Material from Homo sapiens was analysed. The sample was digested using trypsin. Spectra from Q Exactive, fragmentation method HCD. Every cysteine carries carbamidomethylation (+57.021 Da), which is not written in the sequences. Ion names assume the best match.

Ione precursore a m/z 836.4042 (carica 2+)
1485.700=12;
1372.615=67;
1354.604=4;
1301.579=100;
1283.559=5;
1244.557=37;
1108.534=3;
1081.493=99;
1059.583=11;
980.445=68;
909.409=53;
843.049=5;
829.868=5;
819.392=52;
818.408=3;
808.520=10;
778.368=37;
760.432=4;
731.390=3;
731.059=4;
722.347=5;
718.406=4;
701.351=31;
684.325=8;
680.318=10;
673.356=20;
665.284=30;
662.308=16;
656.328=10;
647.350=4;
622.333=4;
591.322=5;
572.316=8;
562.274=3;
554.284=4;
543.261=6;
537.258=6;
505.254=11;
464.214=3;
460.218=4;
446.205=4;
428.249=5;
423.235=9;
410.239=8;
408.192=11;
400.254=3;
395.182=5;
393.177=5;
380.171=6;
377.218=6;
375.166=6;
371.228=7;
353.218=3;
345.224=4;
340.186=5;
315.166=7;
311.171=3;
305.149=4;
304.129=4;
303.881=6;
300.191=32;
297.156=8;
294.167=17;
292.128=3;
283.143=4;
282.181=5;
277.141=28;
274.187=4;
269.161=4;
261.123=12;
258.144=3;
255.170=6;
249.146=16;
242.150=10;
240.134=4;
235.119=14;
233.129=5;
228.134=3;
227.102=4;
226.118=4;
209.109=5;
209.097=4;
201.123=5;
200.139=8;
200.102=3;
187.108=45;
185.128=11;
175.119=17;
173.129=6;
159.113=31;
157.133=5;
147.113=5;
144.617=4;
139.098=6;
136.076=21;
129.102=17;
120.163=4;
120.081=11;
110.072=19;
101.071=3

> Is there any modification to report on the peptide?
No, none.

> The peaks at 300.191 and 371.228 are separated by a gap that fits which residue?
The spacing of 71.037 matches alanine (A), whose residue mass is 71.037.

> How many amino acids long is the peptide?
A total of 15 residues.

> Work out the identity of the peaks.
136.076 immonium Y | 157.133 internal IA-CO | 159.113 a_2 | 175.119 y_1 | 185.128 internal IA | 187.108 b_2 | 242.150 internal IAG | 274.187 y_2 | 282.181 b_3-H2O | 292.128 internal AGY | 300.191 b_3 | 304.129 internal TAM | 345.224 y_3 | 353.218 b_4-H2O | 371.228 b_4 | 393.177 internal AGYT | 400.254 a_5 | 410.239 b_5-H2O | 428.249 b_5 | 505.254 y_4 | 665.284 y_5 | 778.368 y_6 | 909.409 y_7 | 980.445 y_8 | 1081.493 y_9 | 1244.557 y_10 | 1283.559 y_11-H2O | 1301.579 y_11 | 1354.604 y_12-H2O | 1372.615 y_12 | 1485.700 y_13

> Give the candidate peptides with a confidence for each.
SVIAGYTAMLCCAVR
Assignment confidence: almost certain

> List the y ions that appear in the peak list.
y1, y2, y3, y4, y5, y6, y7, y8, y9, y10, y11, y12 and y13.